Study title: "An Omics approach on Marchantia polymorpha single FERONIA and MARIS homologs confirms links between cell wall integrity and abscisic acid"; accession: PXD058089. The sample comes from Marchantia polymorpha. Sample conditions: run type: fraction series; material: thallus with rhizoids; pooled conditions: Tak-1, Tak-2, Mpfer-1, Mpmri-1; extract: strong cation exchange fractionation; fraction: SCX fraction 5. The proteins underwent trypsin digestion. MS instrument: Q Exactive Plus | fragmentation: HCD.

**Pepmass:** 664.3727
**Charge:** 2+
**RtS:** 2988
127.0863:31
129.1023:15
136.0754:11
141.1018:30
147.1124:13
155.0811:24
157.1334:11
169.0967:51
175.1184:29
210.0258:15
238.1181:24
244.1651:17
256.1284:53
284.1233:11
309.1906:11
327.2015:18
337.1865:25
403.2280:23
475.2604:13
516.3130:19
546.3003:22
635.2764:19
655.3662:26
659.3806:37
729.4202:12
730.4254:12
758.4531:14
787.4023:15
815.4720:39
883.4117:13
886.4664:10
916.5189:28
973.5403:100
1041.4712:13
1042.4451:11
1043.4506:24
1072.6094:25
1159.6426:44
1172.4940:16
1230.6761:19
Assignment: PASVGTGVIAGGSVR [99%]
Precursor mass error: +4.0 ppm | Intensity explained: 61% | Protein match: Small ribosomal subunit protein uS5c (AXG93_4346s1010, A0A176WU79) | Position in protein: 243-257 | Measured neutral mass: 1326.731 Da | Order taken from the database: G11-V14
Assigned peaks: {"a2": 141.10, "b2": 169.10, "y1": 175.12, "b3-H2O": 238.12, "b3": 256.13, "b4-H2O": 337.19, "y5": 475.26, "y6": 546.30, "precursor-H2O 2+": 655.37, "y7": 659.38, "y8": 758.45, "y9": 815.47, "y10": 916.52, "y11": 973.54, "y12": 1072.61, "y13": 1159.64, "y14": 1230.68}